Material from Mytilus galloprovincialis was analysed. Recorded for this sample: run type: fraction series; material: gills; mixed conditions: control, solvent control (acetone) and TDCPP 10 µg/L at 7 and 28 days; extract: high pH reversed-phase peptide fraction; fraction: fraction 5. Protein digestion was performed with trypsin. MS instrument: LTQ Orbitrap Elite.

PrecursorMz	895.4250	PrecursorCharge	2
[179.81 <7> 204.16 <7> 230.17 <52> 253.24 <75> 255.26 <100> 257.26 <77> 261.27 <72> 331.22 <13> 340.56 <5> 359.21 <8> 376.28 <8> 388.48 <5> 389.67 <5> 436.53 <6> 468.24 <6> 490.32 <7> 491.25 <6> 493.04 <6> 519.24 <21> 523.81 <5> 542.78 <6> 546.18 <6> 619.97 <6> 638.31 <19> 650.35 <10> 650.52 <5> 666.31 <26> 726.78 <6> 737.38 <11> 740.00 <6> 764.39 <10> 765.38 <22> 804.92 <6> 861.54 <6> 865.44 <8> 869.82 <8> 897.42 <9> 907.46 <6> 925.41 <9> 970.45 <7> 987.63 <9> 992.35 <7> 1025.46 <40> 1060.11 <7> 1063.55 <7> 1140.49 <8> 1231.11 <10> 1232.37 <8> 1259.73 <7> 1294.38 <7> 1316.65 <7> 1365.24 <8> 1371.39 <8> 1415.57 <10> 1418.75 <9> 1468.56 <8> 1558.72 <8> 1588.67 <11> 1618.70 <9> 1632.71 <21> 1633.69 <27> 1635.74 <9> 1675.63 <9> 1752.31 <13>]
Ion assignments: 376.28 -> y1; 490.32 -> y2; 650.35 -> y3; 764.39 -> y4; 865.44 -> y5; 1025.46 -> y6; 359.21 -> b1; 519.24 -> b2; 666.31 -> b3; 765.38 -> b4; 925.41 -> b5; 1140.49 -> b7; 331.22 -> a1; 491.25 -> a2; 638.31 -> a3; 737.38 -> a4; 897.42 -> a5; 230.17 -> cleaved tag
Call: (+229.16)-EC(+57.02)FVC(+57.02)TNC(+57.02)NK(+229.16)
Probability correct: 99%
Chemical formula: C68[13C]8H122N18[15N]2O23S3; Bonds covered: 9 of 9; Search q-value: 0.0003; Protein match: Uncharacterized protein (MGAL_10B031643, A0A8B6FV73); Species: Mytilus galloprovincialis